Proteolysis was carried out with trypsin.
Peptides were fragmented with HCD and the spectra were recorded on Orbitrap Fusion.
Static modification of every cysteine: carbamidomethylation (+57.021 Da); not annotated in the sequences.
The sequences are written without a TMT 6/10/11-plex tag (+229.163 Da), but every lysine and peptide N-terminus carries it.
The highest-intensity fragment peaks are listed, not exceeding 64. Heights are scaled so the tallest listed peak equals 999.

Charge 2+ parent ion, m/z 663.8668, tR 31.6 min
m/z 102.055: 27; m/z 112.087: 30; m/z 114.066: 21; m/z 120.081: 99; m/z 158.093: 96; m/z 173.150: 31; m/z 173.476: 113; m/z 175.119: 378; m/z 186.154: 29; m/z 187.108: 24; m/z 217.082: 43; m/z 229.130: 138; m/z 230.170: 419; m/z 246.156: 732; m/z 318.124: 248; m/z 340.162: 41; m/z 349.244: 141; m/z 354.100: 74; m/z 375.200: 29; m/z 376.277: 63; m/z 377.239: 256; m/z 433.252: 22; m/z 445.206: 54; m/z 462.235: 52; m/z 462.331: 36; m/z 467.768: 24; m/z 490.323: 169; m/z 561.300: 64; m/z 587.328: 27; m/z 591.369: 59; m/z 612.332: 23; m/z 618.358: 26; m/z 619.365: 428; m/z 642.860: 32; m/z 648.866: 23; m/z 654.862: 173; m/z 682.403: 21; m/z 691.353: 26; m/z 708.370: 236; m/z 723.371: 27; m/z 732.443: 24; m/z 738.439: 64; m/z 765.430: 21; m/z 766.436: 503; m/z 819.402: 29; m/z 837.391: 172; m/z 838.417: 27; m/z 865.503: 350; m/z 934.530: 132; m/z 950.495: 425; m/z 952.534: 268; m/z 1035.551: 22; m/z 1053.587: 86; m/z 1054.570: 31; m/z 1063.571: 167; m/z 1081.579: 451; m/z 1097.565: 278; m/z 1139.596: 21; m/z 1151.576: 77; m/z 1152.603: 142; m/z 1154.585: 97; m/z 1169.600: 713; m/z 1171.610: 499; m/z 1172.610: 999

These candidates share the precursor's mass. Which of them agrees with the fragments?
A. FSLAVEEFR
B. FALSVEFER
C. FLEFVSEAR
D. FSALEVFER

Answer C: FLEFVSEAR. The number of matched b and y ions is 4 for A, 4 for B, 14 for C and 4 for D.

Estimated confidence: near certain
Assignments: 102.055 is imm. E, 112.087 is imm. R-NH3, 120.081 is imm. F, 158.093 is y1-NH3, 175.119 is y1, 187.108 is int(VS), 217.082 is int(SE), 229.130 is y2-NH3, 230.170 is cleaved tag, 246.156 is y2, 349.244 is a1, 375.200 is y3, 377.239 is b1, 445.206 is y4-NH3, 462.235 is y4, 462.331 is a2, 490.323 is b2, 561.300 is y5, 591.369 is a3, 619.365 is b3, 654.862 is prec-H2O^2, 708.370 is y6, 738.439 is a4, 766.436 is b4, 819.402 is y7-H2O, 865.503 is b5, 934.530 is b6-H2O, 950.495 is y8, 952.534 is b6, 1053.587 is a7, 1063.571 is b7-H2O, 1081.579 is b7